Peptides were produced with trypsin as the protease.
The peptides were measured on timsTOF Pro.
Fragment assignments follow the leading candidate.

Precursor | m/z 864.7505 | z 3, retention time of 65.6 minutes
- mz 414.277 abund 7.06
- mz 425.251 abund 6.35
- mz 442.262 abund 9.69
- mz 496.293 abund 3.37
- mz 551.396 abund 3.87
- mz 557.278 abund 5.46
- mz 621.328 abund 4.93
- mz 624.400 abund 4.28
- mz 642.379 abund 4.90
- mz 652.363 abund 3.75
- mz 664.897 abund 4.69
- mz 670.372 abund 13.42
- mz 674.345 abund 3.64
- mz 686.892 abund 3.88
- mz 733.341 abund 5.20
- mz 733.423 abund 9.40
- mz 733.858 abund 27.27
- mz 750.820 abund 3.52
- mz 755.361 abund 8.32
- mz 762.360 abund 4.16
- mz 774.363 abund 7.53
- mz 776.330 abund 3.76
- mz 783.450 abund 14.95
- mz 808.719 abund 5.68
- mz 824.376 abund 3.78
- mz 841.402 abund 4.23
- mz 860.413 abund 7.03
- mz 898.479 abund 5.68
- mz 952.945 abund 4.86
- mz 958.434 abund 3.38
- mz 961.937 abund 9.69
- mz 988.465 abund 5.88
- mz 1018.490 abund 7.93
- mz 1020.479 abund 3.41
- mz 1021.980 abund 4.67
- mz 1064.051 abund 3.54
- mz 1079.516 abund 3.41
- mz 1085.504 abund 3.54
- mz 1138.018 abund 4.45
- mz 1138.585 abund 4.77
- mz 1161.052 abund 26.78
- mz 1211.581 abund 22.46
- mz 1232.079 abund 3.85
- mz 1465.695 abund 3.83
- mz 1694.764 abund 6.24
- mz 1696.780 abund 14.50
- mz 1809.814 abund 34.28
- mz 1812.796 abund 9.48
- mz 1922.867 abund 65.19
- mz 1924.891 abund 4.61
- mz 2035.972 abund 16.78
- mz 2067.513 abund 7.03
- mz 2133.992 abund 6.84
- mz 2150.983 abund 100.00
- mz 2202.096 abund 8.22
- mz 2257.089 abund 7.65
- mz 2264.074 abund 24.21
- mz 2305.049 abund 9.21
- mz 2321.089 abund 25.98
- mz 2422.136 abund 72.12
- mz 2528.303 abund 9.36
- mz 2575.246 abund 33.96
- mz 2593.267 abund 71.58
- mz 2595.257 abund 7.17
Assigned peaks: y6 652.363, y13 1465.695, y13++ 733.341, y15 1694.764, y16 1809.814, y17 1922.867, y17++ 961.937, y18 2035.972, y18++ 1018.490, y19 2150.983, y20 2264.074, y21 2321.089, y21++ 1161.052, y21+++ 774.363, y22 2422.136, y22++ 1211.581, b5 442.262, b6 557.278, b7 670.372, b8 783.450, b9 898.479, b21++ 1085.504, y17-H2O++ 952.945, y19-NH3 2133.992, y21-CH4SO 2257.089, b14-H2O++ 755.361, a7 642.379
Proposed sequence: AVTGIDILDNDPRM(+15.99)SDNPSAAIYK, probability 90%
Mods: oxidation on M14
Share of listed intensity explained: 62%
Cleavages seen: 11 of 23
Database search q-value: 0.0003